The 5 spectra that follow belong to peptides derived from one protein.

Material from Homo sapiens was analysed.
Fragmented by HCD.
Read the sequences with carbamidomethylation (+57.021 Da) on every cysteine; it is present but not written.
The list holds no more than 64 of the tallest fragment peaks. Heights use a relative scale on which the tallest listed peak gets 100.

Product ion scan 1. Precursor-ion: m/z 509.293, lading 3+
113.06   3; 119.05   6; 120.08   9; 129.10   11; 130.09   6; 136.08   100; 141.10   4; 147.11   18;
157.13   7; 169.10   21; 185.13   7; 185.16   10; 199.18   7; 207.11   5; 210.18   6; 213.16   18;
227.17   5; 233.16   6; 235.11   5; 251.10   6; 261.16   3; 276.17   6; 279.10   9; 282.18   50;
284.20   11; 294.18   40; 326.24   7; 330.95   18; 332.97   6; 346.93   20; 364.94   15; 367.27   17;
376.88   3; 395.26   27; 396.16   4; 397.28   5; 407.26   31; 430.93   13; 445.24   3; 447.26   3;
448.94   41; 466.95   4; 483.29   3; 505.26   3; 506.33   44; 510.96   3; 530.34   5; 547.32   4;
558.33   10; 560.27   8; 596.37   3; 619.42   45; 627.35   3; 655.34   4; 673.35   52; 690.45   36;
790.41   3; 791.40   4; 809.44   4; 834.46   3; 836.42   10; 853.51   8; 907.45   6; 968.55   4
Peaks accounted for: 136.08 [immonium Y] | 673.35 [b6+] | 282.18 [b3+] | 619.42 [y5+] | 506.33 [y4+] | 294.18 [y2+] | 690.45 [y6+] | 407.26 [y3+] | 395.26 [b4+] | 169.10 [b2+] | 213.16 [internal-IV] | 147.11 [y1+] | 367.27 [a4+] | 129.10 [y1-H2O+] | 284.20 [internal-AIV] | 185.16 [internal-IV-CO] | 558.33 [b5+] | 836.42 [b7+] | 120.08 [immonium F] | 279.10 [internal-YD] | 853.51 [y7+] | 157.13 [internal-AL-CO] | 326.24 [internal-IVL] | 185.13 [internal-AL] | 199.18 [internal-LI-CO] | 907.45 [b8+] | 130.09 [y1-NH3+] | 233.16 [internal-LF-CO] | 251.10 [internal-YD-CO] | 276.17 [y2-H2O+] | 207.11 [internal-YA-CO] | 397.28 [internal-AIVL] | 227.17 [internal-LI] | 235.11 [internal-YA] | 655.34 [b6-H2O+] | 141.10 [a2+] | 261.16 [internal-LF] | 447.26 [internal-YAIV] | 505.26 [internal-LIYD]
Possible sequences:
1. PALIYDYAIVLFK (99%)

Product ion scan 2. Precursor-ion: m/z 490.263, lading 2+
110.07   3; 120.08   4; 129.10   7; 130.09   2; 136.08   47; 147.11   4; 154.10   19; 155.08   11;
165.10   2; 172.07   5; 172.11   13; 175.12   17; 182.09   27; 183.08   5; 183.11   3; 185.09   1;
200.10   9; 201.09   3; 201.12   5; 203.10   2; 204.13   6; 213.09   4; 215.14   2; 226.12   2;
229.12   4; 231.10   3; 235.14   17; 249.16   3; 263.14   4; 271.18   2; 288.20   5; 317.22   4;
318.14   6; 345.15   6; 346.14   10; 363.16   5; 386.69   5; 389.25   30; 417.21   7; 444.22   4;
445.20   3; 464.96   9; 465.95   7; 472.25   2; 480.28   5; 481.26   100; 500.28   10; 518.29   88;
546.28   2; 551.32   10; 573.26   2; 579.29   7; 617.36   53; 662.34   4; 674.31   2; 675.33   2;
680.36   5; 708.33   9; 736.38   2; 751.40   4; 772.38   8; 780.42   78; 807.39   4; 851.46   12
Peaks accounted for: 481.26 [parent-H2O++] | 518.29 [y4+] | 780.42 [y6+] | 617.36 [y5+] | 136.08 [immonium Y] | 389.25 [y3+] | 182.09 [b2-H2O+] | 175.12 [y1+] | 235.14 [internal-YV-CO] | 172.11 [a2+] | 851.46 [y7+] | 500.28 [y4-H2O+] | 346.14 [b3-NH3+] | 200.10 [b2+] | 345.15 [b3-H2O+] | 363.16 [b3+] | 288.20 [y2+] | 183.08 [b2-NH3+] | 201.12 [internal-VE-CO] | 444.22 [b4-H2O+] | 229.12 [internal-VE] | 263.14 [internal-YV] | 213.09 [internal-ET-H2O] | 231.10 [internal-ET] | 445.20 [b4-NH3+] | 215.14 [internal-TI] | 203.10 [internal-ET-CO] | 271.18 [y2-NH3+] | 674.31 [b6-H2O+] | 573.26 [b5-H2O+]
Possible sequences:
1. QAYVETIR (99%)

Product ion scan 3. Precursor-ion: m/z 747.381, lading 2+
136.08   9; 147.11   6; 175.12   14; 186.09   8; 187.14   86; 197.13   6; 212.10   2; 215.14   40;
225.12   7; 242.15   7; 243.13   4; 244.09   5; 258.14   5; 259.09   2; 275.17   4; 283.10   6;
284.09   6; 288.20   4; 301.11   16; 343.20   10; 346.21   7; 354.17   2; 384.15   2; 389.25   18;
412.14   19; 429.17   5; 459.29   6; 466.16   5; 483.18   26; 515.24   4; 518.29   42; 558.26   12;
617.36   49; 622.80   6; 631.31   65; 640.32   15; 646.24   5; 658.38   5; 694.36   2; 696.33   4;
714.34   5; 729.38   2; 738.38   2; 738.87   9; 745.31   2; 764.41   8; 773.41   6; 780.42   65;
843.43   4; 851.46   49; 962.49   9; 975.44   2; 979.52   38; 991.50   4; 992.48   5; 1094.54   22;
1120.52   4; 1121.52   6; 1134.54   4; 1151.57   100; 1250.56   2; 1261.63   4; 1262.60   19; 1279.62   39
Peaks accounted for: 1151.57 [y10+] | 187.14 [a2+] | 780.42 [y6+] | 631.31 [y11-H2O++] | 617.36 [y5+] | 851.46 [y7+] | 518.29 [y4+] | 215.14 [b2+] | 1279.62 [y11+] | 979.52 [y8+] | 1094.54 [y9+] | 1262.60 [y11-NH3+] | 389.25 [y3+] | 301.11 [internal-QGD] | 640.32 [y11++] | 175.12 [y1+] | 343.20 [b3+] | 136.08 [immonium Y] | 962.49 [y8-NH3+] | 738.87 [parent-NH3++] | 186.09 [internal-QG] | 242.15 [internal-LQ] | 197.13 [b2-H2O+] | 429.17 [internal-QGDQ] | 714.34 [b7+] | 244.09 [internal-DQ] | 288.20 [y2+] | 515.24 [b5+] | 1134.54 [y10-NH3+] | 696.33 [b7-H2O+] | 738.38 [parent-H2O++]
Possible sequences:
1. TLQGDQAYVETIR (99%)

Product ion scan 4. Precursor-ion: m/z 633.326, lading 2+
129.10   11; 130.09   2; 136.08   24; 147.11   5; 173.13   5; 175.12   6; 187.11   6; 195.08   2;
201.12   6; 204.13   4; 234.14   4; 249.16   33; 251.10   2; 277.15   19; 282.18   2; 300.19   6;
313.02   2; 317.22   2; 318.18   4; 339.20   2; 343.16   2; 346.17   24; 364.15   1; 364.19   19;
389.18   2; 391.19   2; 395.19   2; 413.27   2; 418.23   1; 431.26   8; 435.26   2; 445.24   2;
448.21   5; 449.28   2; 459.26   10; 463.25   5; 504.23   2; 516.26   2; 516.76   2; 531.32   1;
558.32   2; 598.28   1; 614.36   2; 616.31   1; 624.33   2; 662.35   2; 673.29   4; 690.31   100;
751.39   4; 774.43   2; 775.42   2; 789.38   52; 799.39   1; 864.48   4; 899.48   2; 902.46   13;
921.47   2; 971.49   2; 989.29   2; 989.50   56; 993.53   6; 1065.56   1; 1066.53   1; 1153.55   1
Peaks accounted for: 690.31 [y7+] | 989.50 [y10+] | 789.38 [y8+] | 249.16 [a2+] | 346.17 [b3-H2O+] | 136.08 [immonium Y] | 364.19 [b3+] | 277.15 [b2+] | 902.46 [y9+] | 459.26 [b4-H2O+] | 201.12 [internal-SL] | 175.12 [y1+] | 300.19 [internal-SLV] | 463.25 [internal-YSLV] | 448.21 [y4+] | 173.13 [internal-SL-CO] | 673.29 [y7-NH3+] | 251.10 [internal-YS] | 395.19 [y8++] | 971.49 [y10-H2O+] | 558.32 [b5-H2O+] | 391.19 [y3+] | 282.18 [internal-SLV-H2O]
Possible sequences:
1. LYSLVGGQGSER (99%)

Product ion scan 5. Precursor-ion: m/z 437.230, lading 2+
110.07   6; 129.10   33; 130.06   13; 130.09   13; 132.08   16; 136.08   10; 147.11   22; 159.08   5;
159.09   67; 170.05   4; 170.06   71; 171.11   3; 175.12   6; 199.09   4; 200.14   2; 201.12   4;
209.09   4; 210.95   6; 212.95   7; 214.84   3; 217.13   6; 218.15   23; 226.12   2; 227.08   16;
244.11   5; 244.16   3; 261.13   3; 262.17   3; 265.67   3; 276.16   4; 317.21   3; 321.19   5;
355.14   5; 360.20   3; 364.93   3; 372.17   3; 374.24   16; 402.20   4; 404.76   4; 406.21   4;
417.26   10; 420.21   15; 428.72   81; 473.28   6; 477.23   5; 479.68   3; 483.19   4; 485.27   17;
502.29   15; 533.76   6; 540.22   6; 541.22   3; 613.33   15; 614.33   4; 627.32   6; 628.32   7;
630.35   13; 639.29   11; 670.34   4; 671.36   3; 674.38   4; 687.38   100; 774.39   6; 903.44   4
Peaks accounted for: 687.38 [y7+] | 428.72 [parent-NH3++] | 159.09 [immonium W] | 129.10 [y1-H2O+] | 218.15 [y2+] | 147.11 [y1+] | 485.27 [y5-NH3+] | 374.24 [y4+] | 502.29 [y5+] | 613.33 [y6-NH3+] | 630.35 [y6+] | 130.09 [y1-NH3+] | 639.29 [b6-NH3+] | 540.22 [b5-NH3+] | 244.11 [b2+] | 355.14 [b3-NH3+] | 483.19 [b4-NH3+] | 201.12 [y2-NH3+] | 670.34 [y7-NH3+] | 372.17 [b3+] | 317.21 [y3+] | 171.11 [internal-VA] | 200.14 [y2-H2O+]
Possible sequences:
1. WGQQGVAK (99%)

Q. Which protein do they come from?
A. Protein sel-1 homolog 3 (SEL1L3, Q68CR1).

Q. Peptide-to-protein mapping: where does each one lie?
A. LYSLVGGQGSER (595-606), TLQGDQAYVETIR (647-659), QAYVETIR (652-659), WGQQGVAK (701-708), PALIYDYAIVLFK (727-739).

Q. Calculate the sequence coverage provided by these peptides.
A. The covered part amounts to 46 of 1132 residues (4%).